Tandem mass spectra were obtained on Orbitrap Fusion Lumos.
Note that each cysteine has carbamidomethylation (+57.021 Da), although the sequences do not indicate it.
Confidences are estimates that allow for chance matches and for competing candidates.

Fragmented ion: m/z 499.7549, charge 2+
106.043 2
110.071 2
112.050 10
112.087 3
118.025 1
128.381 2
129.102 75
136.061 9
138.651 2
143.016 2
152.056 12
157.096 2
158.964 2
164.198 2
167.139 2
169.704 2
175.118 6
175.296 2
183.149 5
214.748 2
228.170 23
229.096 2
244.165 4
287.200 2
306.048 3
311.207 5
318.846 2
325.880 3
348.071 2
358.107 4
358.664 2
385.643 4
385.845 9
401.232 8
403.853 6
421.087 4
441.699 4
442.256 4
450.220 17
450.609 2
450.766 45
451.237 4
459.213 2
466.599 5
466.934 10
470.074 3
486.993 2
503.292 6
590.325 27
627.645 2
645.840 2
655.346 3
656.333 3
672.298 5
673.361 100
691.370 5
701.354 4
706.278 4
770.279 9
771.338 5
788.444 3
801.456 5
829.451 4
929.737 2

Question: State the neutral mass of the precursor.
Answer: (m/z − 1.00728) × 2 = 997.495 Da.

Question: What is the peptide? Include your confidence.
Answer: {"VKT[Phospho]SNLTR": "confident"}

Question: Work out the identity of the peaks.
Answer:
673.361: y6-H3PO4
450.766: precursor-H3PO4(2+)
590.325: y5
228.170: b2
450.220: y7(2+)
401.232: y7-H3PO4(2+)
503.292: y4
175.118: y1
771.338: y6
311.207: b3-H3PO4
801.456: y7-H3PO4
112.087: immonium R-NH3